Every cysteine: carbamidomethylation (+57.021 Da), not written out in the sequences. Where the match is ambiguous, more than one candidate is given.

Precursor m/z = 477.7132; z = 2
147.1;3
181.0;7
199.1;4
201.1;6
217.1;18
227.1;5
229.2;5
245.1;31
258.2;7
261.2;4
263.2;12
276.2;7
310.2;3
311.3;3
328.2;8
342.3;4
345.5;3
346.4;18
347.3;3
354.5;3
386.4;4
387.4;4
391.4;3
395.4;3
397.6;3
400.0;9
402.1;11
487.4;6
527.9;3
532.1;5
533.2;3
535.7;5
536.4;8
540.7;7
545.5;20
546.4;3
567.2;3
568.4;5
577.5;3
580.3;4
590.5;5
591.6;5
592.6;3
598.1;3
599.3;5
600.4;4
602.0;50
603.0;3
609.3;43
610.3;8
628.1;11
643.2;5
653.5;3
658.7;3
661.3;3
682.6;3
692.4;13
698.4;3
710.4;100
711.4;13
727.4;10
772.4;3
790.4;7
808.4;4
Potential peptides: {"DETFWEK": "85%"}
PTMs: none
Precursor error: -1.3 ppm
Bonds covered: 4 of 6
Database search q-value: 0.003
From protein: Hydrolase, alpha/beta fold family (Bd2417, Q6MKH5)
Protein positions: 136-142
Protein's organism: Bdellovibrio bacteriovorus
Measured neutral mass: 953.412 Da
Order not fixed by the main ion series: D1-E2, F4-W5
Fragment annotation: {"y(1)": 147.1, "a(2)": 217.1, "b(2)-H2O": 227.1, "b(2)": 245.1, "y(2)-H2O": 258.2, "y(2)": 276.2, "b(3)-H2O": 328.2, "y(4)": 609.3, "y(4) isotope": 610.3, "b(5)-H2O": 661.3, "y(5)-H2O": 692.4, "y(5)": 710.4, "y(5) isotope": 711.4, "b(6)-H2O": 790.4, "b(6)": 808.4}

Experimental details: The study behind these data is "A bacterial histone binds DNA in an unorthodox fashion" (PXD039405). Recorded for this sample: organism: Bdellovibrio bacteriovorus; material: cells; extract: sucrose gradient top fraction (soluble cytosolic proteins); method: LTQ Orbitrap Velos, CID, 120 min stepped gradient. The sample was digested using trypsin. The method of fragmentation was CID. Fragment m/z values are accurate only to about 0.5.